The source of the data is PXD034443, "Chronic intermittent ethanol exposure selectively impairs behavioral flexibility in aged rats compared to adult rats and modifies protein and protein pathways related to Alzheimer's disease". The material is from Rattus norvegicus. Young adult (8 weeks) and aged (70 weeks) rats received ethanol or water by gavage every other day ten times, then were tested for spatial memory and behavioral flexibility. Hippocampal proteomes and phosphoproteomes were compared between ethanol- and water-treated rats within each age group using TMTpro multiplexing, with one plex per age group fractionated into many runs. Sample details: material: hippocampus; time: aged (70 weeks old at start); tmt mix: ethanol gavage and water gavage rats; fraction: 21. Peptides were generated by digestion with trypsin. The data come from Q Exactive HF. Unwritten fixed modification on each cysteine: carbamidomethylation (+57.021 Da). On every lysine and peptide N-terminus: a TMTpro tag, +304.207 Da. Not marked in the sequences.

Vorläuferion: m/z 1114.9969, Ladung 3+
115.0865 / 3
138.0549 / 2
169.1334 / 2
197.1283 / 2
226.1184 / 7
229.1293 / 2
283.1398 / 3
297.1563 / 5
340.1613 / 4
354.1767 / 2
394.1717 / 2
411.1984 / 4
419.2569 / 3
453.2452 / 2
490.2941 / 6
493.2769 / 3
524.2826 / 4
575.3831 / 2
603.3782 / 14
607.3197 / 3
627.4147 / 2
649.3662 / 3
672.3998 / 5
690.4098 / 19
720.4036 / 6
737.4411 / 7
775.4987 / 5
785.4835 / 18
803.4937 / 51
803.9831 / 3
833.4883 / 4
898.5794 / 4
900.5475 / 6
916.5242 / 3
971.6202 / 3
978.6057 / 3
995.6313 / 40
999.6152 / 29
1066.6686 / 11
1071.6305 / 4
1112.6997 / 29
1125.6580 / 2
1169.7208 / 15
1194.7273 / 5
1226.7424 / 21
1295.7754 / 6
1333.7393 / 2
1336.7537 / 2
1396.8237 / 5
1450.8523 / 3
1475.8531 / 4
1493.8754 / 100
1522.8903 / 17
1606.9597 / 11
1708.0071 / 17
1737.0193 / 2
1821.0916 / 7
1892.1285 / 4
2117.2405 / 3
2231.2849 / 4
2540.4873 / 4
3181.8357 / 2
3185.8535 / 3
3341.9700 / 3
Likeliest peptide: NAISLPVIGGPQALTLPTTQAPPKPPR (prob. 0.99)
Modifications: only the fixed ones | Formula: C140[13C]14H258N36[15N]4O41 | Calculated monoisotopic mass: 3341.9684 Da | Precursor error: +0.1 ppm | Matched intensity: 88% | Backbone bonds with an ion: 21 of 26 | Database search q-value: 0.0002 | Protein match: Cdc42 effector protein 2 (Cdc42ep2, Q5PQP4) | Neutral mass: 3341.969 Da | Stretches of unproven order: P11-Q12, P23-R27
Peak identities:
1493.8754 → y11
803.4937 → b5
995.6313 → y6
999.6152 → b7
1112.6997 → b8
1226.7424 → b10
690.4098 → b4
785.4835 → b5-18
1708.0071 → y13
1522.8903 → b13
1169.7208 → b9
603.3782 → b3
1606.9597 → y12
1066.6686 → y7
1821.0916 → y14
226.1184 → PQ internal
490.2941 → b2
1295.7754 → y9
900.5475 → b6
672.3998 → b4-18
1194.7273 → y8
297.1563 → PQA internal
1396.8237 → y10
775.4987 → a5
1475.8531 → y11-18
2540.4873 → y22
2231.2849 → y19
340.1613 → GGPQ internal
1892.1285 → y15
898.5794 → y5
419.2569 → b1
978.6057 → y6-17
2117.2405 → y17
803.9831 → y12^2+
283.1398 → GPQ internal
971.6202 → a7
197.1283 → PV internal
1737.0193 → b15
169.1334 → PV-28 internal
627.4147 → PPK internal
575.3831 → a3
354.1767 → GPQA internal